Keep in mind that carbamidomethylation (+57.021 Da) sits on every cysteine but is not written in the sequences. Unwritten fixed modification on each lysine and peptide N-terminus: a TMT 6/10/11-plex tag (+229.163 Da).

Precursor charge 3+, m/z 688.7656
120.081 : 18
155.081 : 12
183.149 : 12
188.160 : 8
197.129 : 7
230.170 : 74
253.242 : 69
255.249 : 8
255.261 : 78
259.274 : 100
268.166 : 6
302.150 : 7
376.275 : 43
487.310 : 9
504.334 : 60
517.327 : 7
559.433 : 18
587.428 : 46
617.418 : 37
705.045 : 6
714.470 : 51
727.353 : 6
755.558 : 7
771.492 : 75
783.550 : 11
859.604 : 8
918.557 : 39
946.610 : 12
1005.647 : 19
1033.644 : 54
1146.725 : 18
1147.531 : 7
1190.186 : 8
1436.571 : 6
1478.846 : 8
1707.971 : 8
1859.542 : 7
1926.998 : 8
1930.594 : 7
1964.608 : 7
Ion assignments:
m/z 376.275: y1
m/z 504.334: y2
m/z 617.418: y3
m/z 714.470: y4
m/z 771.492: y5
m/z 918.557: y6
m/z 587.428: b1
m/z 783.550: b3
m/z 946.610: b4
m/z 1033.644: b5
m/z 517.327: b5(2+)
m/z 1146.725: b6
m/z 487.310: y2-17
m/z 559.433: a1
m/z 755.558: a3
m/z 1005.647: a5
m/z 155.081: int(GP)
m/z 197.129: int(PV)
m/z 268.166: int(GPL)
m/z 302.150: int(FGP)
m/z 120.081: imm. F
m/z 230.170: cleaved tag
Proposed sequence: KPVYSIFGPLQK - very high, 99%
Chemical formula: C91[13C]12H165N18[15N]3O22
Error: -0.1 ppm
Bond coverage: 10 of 11
Taxon: Mytilus galloprovincialis

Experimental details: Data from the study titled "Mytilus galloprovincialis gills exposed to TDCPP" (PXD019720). Organism(s): Mytilus galloprovincialis. The sample was digested using trypsin. For these measurements the instrument was LTQ Orbitrap Elite.